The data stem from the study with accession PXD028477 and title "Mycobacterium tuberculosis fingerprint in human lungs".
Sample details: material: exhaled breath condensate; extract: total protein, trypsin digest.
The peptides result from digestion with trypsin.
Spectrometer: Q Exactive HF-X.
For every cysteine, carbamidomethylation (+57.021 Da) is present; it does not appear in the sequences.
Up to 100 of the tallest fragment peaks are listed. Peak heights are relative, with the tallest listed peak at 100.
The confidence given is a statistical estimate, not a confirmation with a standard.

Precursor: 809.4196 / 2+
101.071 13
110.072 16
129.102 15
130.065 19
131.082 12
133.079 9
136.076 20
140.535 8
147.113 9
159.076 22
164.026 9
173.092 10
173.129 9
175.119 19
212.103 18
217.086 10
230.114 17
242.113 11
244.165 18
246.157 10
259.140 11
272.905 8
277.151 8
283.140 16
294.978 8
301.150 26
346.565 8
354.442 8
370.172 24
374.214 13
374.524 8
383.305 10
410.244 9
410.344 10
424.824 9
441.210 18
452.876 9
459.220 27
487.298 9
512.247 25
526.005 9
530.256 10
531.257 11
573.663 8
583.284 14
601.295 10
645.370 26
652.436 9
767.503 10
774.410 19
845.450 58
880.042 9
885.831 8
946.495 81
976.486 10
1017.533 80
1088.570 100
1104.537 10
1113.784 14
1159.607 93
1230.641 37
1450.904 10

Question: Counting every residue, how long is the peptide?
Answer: 18 amino acid residues.

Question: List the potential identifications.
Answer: SATQAAAATAESALGAAR, 0.90

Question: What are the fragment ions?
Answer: 101.071 is Q immonium | 131.082 is a2 | 159.076 is b2 | 173.092 is internal AT | 175.119 is y1 | 212.103 is internal TQ-H2O | 230.114 is internal TQ | 242.113 is b3-H2O | 246.157 is y2 | 283.140 is internal ATQ-H2O | 301.150 is internal ATQ | 370.172 is b4-H2O | 374.214 is y4 | 441.210 is b5-H2O | 459.220 is b5 | 487.298 is y5 | 512.247 is b6-H2O | 530.256 is b6 | 583.284 is b7-H2O | 601.295 is b7 | 645.370 is y7 | 774.410 is y8 | 845.450 is y9 | 946.495 is y10 | 1017.533 is y11 | 1088.570 is y12 | 1159.607 is y13 | 1230.641 is y14